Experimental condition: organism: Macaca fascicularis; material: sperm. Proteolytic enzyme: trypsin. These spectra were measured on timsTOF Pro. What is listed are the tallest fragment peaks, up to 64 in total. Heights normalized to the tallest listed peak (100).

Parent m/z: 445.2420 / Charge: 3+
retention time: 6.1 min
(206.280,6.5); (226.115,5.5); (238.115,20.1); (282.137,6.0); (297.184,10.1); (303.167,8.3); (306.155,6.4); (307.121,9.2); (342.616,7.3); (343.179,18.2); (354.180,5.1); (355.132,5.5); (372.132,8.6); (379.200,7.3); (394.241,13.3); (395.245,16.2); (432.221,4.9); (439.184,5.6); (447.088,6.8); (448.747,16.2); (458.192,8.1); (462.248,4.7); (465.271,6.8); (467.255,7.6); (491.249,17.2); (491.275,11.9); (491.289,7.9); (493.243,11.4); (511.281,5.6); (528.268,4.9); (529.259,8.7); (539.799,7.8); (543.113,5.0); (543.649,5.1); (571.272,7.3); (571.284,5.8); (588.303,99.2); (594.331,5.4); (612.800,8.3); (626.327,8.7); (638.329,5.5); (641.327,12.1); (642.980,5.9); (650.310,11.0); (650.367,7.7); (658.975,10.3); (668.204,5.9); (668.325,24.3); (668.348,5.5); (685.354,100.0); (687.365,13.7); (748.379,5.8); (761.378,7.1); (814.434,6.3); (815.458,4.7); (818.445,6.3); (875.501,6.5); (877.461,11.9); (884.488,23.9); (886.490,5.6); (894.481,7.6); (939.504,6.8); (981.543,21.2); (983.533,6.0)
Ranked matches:
* PSAPPAKPPSTQR, 0.99
Mods: none
Monoisotopic mass: 1332.7150 Da
Precursor error: -8.1 ppm
Backbone bonds with an ion: 6 of 12
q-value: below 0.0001
Observed mass: 1332.704 Da
Termini: one end was not made by the enzyme
Order not shown by the fragments: P1-A3, A6-K7, S10-R13
Annotated peaks: 238.115 = b3-H2O; 343.179 = y6 2+; 394.241 = int PPAK; 432.221 = b5-H2O; 491.249 = y4; 491.275 = y9 2+; 491.289 = int PPAKP; 539.799 = y10 2+; 571.284 = y5-NH3; 588.303 = y5; 668.325 = y6-NH3; 685.354 = y6; 884.488 = y8; 981.543 = y9